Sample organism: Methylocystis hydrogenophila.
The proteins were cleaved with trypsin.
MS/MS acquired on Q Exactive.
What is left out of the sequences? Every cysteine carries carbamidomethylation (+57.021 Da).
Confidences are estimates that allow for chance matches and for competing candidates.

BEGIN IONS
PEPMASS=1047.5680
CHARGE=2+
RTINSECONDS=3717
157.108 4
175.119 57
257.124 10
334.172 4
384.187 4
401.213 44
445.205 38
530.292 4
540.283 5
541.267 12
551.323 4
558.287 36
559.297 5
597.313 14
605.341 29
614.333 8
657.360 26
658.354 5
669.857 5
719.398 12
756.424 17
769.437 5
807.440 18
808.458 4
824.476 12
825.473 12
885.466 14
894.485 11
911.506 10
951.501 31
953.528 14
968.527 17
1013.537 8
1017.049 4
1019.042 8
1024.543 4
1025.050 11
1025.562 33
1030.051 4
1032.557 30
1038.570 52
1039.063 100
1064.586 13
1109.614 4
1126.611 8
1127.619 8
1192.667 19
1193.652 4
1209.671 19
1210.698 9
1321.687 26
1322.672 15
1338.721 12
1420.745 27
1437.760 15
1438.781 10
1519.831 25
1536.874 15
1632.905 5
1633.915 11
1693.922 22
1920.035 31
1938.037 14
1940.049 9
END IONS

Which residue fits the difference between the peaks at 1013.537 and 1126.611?
Gap 113.074: leucine or isoleucine (L/I), residue mass 113.084.

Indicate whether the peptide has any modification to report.
No modification to report.

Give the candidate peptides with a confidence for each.
STQQIVVEQIGSPIGRPER
Confidence: 99%

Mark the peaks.
y1-H2O 157.108, y1 175.119, int(QQ) 257.124, y3-NH3 384.187, y3 401.213, b4 445.205, a5 530.292, b5-H2O 540.283, b5-NH3 541.267, b5 558.287, y5-NH3 597.313, y11^2 605.341, y5 614.333, b6 657.360, y12^2 669.857, y13^2 719.398, b7 756.424, y7-NH3 807.440, y7 824.476, y15^2 825.473, b8 885.466, y8-NH3 894.485, y8 911.506, y9-NH3 951.501, y17^2 953.528, y9 968.527, b9 1013.537, p-H2O^2 1038.570, p-NH3^2 1039.063, y10-NH3 1064.586, b10 1126.611, b10 isotope 1127.619, y11 1209.671, y12-NH3 1321.687, y12 1338.721, y13-NH3 1420.745, y13 1437.760, b15-H2O 1519.831, y14 1536.874, y15-NH3 1632.905, b16 1693.922, b18 1920.035

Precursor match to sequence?
The theoretical m/z is 1047.5687, which gives an error of -0.7 ppm.

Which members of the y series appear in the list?
y1, y3, y5, y7, y8, y9, y11, y12, y13, y14, y15 and y17.

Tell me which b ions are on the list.
b4, b5, b6, b7, b8, b9, b10, b16 and b18.

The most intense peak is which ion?
The m/z 1039.063 peak is p-NH3^2, meaning the whole peptide after loss of ammonia.